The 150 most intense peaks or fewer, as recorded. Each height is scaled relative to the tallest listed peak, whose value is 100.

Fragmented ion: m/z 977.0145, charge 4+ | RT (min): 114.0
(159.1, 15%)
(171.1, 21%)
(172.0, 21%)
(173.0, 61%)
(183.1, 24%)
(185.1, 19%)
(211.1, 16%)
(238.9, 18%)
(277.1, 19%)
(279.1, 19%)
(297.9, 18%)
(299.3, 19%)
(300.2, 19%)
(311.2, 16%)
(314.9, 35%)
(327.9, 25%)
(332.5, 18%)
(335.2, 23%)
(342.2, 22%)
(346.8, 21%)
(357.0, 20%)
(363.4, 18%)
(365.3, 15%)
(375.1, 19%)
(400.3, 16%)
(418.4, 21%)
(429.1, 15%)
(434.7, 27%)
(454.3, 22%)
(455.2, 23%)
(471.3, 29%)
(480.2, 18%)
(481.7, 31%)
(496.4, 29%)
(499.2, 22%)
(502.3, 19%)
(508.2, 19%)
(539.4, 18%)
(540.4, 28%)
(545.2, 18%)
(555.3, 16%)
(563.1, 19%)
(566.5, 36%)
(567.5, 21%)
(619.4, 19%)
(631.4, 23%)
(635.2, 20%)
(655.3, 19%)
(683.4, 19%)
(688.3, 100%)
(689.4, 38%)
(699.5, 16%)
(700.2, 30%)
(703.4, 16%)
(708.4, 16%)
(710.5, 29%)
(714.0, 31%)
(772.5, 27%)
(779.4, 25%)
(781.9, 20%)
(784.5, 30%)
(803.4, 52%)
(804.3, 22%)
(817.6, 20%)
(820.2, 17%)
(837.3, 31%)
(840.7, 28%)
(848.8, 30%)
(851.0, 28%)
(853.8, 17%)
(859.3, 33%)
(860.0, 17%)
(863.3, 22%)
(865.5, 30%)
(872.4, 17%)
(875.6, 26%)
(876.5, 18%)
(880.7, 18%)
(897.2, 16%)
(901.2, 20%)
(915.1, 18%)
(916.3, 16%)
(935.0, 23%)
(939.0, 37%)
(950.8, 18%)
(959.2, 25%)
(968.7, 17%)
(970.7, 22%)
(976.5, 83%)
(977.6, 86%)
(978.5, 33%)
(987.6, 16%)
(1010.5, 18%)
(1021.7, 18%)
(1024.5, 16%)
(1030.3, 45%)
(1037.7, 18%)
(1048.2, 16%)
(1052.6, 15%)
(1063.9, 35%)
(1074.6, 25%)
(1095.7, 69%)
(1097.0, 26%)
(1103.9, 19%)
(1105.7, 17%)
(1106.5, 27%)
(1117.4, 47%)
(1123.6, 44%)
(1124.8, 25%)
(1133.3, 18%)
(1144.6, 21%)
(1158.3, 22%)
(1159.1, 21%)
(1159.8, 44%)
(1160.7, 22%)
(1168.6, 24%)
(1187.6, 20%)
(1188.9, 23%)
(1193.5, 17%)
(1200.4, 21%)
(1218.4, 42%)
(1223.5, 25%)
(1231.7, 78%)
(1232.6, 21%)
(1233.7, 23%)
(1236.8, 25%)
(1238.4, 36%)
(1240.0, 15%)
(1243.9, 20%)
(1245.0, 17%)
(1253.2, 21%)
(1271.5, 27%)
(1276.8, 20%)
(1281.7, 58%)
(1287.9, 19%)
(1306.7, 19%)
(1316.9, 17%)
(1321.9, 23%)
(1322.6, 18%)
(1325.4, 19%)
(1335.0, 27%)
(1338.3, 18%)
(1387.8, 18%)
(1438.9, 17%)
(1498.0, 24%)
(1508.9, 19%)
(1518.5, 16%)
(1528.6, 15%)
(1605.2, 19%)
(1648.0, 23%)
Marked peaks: 375.1: y3 +VEK, 688.3: y6 +PSE, 803.4: y7 +D, 1030.3: y9 +NL, 1117.4: y10 +S, 1231.7: y11 +N, 1253.2: y23^2, 471.3: b5, 1024.5: b10, 1123.6: b11 +V, 173.0: a2, 689.4: y6+i, 804.3: y7+i, 1232.6: y11+i
Leading candidate: SLGNVIDPLDVIYGISLQGLHNQLLNSNLDPSEVEK as its M+1 isotope
P(correct): 0.35
Alternatives: SLGNVIDPLDVIYGISLQGLHN[Deamidated]QLLNSNLDPSEVEK (prob. 0.20); SLGNVIDPLDVIYGISLQGLHNQ[Deamidated]LLNSNLDPSEVEK (prob. 0.10); SLGNVIDPLDVIYGISLQGLHNQLLN[Deamidated]SNLDPSEVEK (prob. 0.10); something unlisted (prob. 0.25)
Measured neutral mass: 3904.029 Da (M+1 peak)

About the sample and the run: Source organism: Homo sapiens. Cryosections lysed in SDS buffer with sonication, reduced (TCEP), alkylated (IAA), S-Trap trypsin digestion; nano-LC C18 120 min gradient, DIA acquisition on Orbitrap with iRT standards; MaxQuant library-based LFQ. Conditions of this sample: material: skeletal muscle biopsy; clinical group: healthy (no neuromuscular disorder); extract: whole tissue protein lysate, tryptic digest. Protein digestion was performed with trypsin. Fragmentation: HCD; instrument: Orbitrap Fusion Lumos. Fragments were measured at unit resolution, so match them within 0.5 m/z.